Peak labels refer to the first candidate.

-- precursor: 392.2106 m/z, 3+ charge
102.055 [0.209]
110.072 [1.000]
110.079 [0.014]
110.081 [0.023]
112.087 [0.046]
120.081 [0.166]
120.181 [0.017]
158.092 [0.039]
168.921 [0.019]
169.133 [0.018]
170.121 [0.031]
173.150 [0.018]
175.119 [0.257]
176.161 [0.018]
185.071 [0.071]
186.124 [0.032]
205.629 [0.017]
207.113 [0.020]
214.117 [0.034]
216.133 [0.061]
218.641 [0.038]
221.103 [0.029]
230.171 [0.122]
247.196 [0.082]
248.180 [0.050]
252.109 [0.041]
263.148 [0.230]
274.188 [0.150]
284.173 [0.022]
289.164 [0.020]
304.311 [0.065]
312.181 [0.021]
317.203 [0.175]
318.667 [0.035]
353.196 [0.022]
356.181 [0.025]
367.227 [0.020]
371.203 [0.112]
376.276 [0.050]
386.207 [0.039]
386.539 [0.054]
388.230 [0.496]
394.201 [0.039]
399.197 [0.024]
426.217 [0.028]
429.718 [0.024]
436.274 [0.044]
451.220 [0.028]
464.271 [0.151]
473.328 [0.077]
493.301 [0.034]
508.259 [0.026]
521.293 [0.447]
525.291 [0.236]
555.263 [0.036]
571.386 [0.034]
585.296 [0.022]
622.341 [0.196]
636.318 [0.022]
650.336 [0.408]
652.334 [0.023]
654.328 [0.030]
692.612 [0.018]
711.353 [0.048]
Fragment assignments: {"102.055": "E immonium", "110.072": "H immonium", "112.087": "R-NH3 immonium", "120.081": "F immonium", "158.092": "y1-NH3+", "175.119": "y1+", "186.124": "int. NV-CO", "214.117": "int. NV", "230.171": "cleaved tag", "252.109": "int. HN", "263.148": "y4++", "274.188": "y2+", "317.203": "b1+", "318.667": "y5-H2O++", "356.181": "y6++", "371.203": "y3-NH3+", "386.207": "parent-H2O+++", "386.539": "parent-NH3+++", "388.230": "y3+", "394.201": "b5++", "429.718": "y7++", "436.274": "a2+", "451.220": "b6++", "464.271": "b2+", "493.301": "a3+", "508.259": "y4-NH3+", "521.293": "b3+", "525.291": "y4+", "622.341": "a4+", "636.318": "y5-H2O+", "650.336": "b4+", "654.328": "y5+", "711.353": "y6+"}
Assignment: [TMT6plex]-SFGEHNVR, probability 99%
Modifications: a TMT 6/10/11-plex tag on the N-terminus
Elemental formula: C48[13C]4H80N15[15N]O15
Explained intensity: 83%
Protein match: Evolutionarily conserved signaling intermediate in Toll pathway, mitochondrial (Ecsit, Q5XIC2)
Position in protein: 94-101
Species: Rattus norvegicus
Observed mass: 1173.610 Da
Order not shown by the fragments: none

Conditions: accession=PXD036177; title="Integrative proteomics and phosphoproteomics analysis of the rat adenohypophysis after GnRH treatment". Biological source: Rattus norvegicus. Sample conditions: material: adenohypophysis; multiplexed conditions: negative control and GnRH (gonadorelin) treated. Peptides were produced with trypsin as the protease. Acquired on Q Exactive HF with HCD.